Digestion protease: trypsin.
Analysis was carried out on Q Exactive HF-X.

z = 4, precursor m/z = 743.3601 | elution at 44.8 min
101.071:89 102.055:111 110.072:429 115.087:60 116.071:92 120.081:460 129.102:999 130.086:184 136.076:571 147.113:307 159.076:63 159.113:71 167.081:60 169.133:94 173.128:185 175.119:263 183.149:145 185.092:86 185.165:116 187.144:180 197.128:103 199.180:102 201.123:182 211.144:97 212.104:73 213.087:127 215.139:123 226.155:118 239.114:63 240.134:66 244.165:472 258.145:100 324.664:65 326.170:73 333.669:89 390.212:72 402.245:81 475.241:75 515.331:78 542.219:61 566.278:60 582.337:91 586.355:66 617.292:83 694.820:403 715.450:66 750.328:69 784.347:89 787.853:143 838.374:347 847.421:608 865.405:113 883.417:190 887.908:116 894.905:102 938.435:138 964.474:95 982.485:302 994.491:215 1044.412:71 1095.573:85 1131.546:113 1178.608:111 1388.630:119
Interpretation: LTDSEHTVVLTVTGEPC(cam)HFPFQYHR
Chance of being right: 99%
Mods: carbamidomethylation on C17; Molecular formula: C133H196N36O40S; Calculated mass: 2969.4130 Da; Bond coverage: 14 of 24
Annotated peaks:
101.071 89 immonium Q
102.055 111 immonium E
110.072 429 immonium H
115.087 60 unassigned
116.071 92 unassigned
120.081 460 immonium F
129.102 999 unassigned
130.086 184 unassigned
136.076 571 immonium Y
147.113 307 unassigned
159.076 63 int. TG
159.113 71 unassigned
167.081 60 unassigned
169.133 94 unassigned
173.128 185 int. TV-CO
175.119 263 y1
183.149 145 unassigned
185.092 86 unassigned
185.165 116 unassigned
187.144 180 a2
197.128 103 b2-H2O
199.180 102 unassigned
201.123 182 int. TV
211.144 97 unassigned
212.104 73 unassigned
213.087 127 unassigned
215.139 123 b2
226.155 118 unassigned
239.114 63 int. HT
240.134 66 int. VTG-H2O
244.165 472 unassigned
258.145 100 int. VTG
324.664 65 unassigned
326.170 73 unassigned
333.669 89 unassigned
390.212 72 unassigned
402.245 81 unassigned
475.241 75 y3
515.331 78 unassigned
542.219 61 int. PC(cam)HF
566.278 60 y8++
582.337 91 unassigned
586.355 66 unassigned
617.292 83 unassigned
694.820 403 y10++
715.450 66 unassigned
750.328 69 unassigned
784.347 89 b7
787.853 143 y12++
838.374 347 y13++
847.421 608 y6
865.405 113 b8-H2O
883.417 190 b8
887.908 116 y14++
894.905 102 unassigned
938.435 138 y15++
964.474 95 b9-H2O
982.485 302 b9
994.491 215 y7
1044.412 71 unassigned
1095.573 85 b10
1131.546 113 y8
1178.608 111 b11-H2O
1388.630 119 y10